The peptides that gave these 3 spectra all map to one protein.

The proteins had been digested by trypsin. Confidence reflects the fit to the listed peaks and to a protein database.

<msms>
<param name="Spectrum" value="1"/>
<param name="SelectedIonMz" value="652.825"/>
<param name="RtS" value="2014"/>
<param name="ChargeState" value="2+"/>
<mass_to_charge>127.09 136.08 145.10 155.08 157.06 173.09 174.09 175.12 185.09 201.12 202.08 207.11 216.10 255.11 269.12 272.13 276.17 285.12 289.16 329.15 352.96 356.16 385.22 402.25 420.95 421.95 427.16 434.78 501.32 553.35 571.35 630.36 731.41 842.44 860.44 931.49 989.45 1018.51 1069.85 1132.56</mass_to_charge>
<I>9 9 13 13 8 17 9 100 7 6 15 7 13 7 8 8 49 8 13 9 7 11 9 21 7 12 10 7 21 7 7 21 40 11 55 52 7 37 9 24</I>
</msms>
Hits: {"ATNSAETEVLNR": 0.99}
Ion assignments: 175.12 is y1 +R, 289.16 is y2 +N, 402.25 is y3 +L, 501.32 is y4 +V, 630.36 is y5 +E, 731.41 is y6 +T, 860.44 is y7 +E, 931.49 is y8 +A, 1018.51 is y9 +S, 1132.56 is y10 +N, 173.09 is b2 +AT, 272.13 is y2-17, 385.22 is y3-17, 842.44 is y7-18, 155.08 is b2-18, 269.12 is b3-18, 356.16 is b4-18, 145.10 is a2, 174.09 is int NS-28, 202.08 is int NS, 216.10 is int TN

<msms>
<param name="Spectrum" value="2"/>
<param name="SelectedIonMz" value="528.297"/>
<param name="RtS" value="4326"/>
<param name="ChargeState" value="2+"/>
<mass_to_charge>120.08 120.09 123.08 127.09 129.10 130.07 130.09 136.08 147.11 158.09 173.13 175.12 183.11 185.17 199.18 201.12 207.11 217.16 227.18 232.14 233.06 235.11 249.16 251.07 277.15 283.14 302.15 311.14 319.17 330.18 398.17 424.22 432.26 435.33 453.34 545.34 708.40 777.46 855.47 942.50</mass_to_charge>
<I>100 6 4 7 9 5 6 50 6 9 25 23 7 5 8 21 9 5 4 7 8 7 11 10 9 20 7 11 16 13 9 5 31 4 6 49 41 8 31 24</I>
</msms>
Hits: {"LSFYLLSGR": 0.99}
Ion assignments: 175.12 is y1 +R, 232.14 is y2 +G, 319.17 is y3 +S, 432.26 is y4 +L, 545.34 is y5 +L, 708.40 is y6 +Y, 855.47 is y7 +F, 942.50 is y8 +S, 201.12 is b2 +LS, 158.09 is y1-17, 302.15 is y3-17, 183.11 is b2-18, 330.18 is b3-18, 173.13 is a2, 199.18 is int LL-28, 207.11 is int SF-28, 227.18 is int LL, 235.11 is int SF, 249.16 is int YL-28, 277.15 is int YL, 283.14 is int FY-28, 311.14 is int FY, 398.17 is int SFY, 424.22 is int FYL, 120.08 is F immonium, 136.08 is Y immonium

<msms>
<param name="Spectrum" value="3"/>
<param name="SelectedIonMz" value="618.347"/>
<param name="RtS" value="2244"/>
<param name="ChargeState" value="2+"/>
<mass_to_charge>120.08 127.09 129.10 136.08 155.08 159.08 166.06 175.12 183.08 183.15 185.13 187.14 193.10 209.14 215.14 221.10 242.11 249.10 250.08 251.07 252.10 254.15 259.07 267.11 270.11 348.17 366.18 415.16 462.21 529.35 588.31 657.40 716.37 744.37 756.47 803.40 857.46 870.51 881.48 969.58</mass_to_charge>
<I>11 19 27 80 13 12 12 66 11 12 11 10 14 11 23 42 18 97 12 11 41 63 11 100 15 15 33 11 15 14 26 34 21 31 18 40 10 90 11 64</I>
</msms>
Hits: {"EHVNVQAVAIR": 0.99}
Ion assignments: 175.12 is y1 +R, 529.35 is y5, 657.40 is y6 +Q, 756.47 is y7 +V, 870.51 is y8 +N, 969.58 is y9 +V, 267.11 is b2 +EH, 366.18 is b3 +V, 249.10 is b2-18, 348.17 is b3-18, 462.21 is b4-18, 185.13 is int AI

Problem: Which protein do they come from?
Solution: Intraflagellar transport protein 122 homolog (PTSG_11988, F2U4R0, Salpingoeca rosetta).

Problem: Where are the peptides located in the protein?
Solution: LSFYLLSGR (209-217), ATNSAETEVLNR (739-750), EHVNVQAVAIR (981-991).

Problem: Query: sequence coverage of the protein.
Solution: Together they cover 32 out of 1211 residues (3%).